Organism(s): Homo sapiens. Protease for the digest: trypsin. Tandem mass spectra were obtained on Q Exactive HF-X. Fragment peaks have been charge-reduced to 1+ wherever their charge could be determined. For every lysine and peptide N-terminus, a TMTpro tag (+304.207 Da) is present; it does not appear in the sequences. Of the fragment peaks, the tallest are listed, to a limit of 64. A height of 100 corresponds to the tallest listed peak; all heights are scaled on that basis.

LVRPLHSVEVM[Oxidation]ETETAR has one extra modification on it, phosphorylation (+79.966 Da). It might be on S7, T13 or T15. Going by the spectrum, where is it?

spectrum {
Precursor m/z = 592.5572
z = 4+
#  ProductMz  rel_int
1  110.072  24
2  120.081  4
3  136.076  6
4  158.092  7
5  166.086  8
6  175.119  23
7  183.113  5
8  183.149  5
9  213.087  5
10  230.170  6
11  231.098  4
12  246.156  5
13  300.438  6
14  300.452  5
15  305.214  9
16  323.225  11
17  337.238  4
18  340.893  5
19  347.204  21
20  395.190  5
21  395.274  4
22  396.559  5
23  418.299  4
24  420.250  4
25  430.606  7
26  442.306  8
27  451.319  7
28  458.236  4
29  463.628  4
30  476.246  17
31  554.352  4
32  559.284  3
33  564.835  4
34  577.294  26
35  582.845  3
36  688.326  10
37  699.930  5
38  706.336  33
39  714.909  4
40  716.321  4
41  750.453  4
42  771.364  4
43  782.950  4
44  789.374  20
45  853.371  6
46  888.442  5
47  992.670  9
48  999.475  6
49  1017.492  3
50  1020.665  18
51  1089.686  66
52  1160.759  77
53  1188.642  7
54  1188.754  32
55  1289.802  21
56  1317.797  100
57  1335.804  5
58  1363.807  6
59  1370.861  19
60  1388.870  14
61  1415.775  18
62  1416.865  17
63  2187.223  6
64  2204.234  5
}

S7 accounts for y5 at 577.294, y6 at 706.336 and b9 at 1415.775, which T13 cannot do. The modification must be on S7, not on T15, to fit y3 at 347.204, y5 at 577.294 and y6 at 706.336. Site assignment: S7 (LVRPLHS[Phospho]VEVM[Oxidation]ETETAR).

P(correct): 99%
Ions assigned: imm H (110.072), y1-NH3 (158.092), y1 (175.119), ET-H2O internal (213.087), ET internal (231.098), y2 (246.156), whole tag (305.214), b3++ (337.238), b6+++ (340.893), y3 (347.204), b7+++ (396.559), b1 (418.299), b5++ (442.306), y4-H2O (458.236), y4 (476.246), y5-H2O (559.284), y5 (577.294), y6-H2O (688.326), y6 (706.336), y7-CH4SO (789.374), y7 (853.371), y8-CH4SO (888.442), a6 (992.670), y9-CH4SO (1017.492), b6 (1020.665), b7-H3PO4 (1089.686), b8-H3PO4 (1188.754), b9-H3PO4 (1317.797), b9 (1415.775), b10-H3PO4 (1416.865)